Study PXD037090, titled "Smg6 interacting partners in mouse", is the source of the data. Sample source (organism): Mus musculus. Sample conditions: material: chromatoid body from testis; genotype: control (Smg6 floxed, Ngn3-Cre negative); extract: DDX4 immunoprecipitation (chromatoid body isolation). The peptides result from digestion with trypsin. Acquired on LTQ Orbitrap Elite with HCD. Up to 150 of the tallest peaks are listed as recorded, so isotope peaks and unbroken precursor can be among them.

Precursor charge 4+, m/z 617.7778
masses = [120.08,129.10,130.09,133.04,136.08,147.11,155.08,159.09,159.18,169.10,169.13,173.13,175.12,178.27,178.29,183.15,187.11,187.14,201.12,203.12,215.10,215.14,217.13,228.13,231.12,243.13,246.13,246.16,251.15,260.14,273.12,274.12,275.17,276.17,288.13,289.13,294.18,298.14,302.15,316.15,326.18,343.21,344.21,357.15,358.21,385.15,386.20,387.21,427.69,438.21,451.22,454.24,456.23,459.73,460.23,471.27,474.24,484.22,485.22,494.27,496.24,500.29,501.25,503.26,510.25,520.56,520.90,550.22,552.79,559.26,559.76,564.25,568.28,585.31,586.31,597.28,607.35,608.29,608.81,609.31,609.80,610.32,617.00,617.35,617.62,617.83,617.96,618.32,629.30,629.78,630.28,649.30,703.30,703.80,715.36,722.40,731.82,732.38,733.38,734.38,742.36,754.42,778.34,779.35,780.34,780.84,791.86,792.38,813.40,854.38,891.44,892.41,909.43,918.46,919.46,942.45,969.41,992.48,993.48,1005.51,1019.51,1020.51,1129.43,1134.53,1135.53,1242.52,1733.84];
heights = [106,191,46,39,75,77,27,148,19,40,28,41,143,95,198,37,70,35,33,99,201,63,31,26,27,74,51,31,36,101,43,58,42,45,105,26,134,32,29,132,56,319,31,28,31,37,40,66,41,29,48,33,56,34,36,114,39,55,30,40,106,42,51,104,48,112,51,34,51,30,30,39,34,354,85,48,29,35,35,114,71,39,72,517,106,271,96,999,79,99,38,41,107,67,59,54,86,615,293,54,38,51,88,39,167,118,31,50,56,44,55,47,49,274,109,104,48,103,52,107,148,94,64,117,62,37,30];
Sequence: C[Carbamidomethyl]IVHSPTNPGFMTC[Carbamidomethyl]SDDFRAR
Confidence: 99%
Formula: C103H158N32O33S3; Monoisotopic mass: 2467.0831 Da; Backbone bonds with an ion: 11 of 20; Protein match: Cleavage stimulation factor subunit 1 (Cstf1, Q99LC2); Position in protein: 402-422; Species: Mus musculus; Observed mass: 2467.082 Da; Order taken from the database: C1-I2, V3-H4, P6-N8, T13-D17, F18-R19
Peak assignments: 120.08 (immonium F), 133.04 (a1), 175.12 (y1), 246.13 (a2), 246.16 (y2), 274.12 (b2), 275.17 (y4^2), 510.25 (b4), 520.56 (y13^3), 520.90 (y13^3 M+1), 564.25 (y9^2), 597.28 (b5), 629.78 (y10^2), 630.28 (y10^2 M+1), 703.30 (y11^2), 703.80 (y11^2 M+1), 731.82 (y12^2), 780.34 (y13^2), 780.84 (y13^2 M+1), 892.41 (b8-NH3), 909.43 (b8)
Likely also present: MVNHFIAEFK, 2+, precursor 618.32. Ions: 147.11 (y1), 294.18 (y2), 494.27 (y4), 607.35 (y5), 754.42 (y6), 942.45 (b8)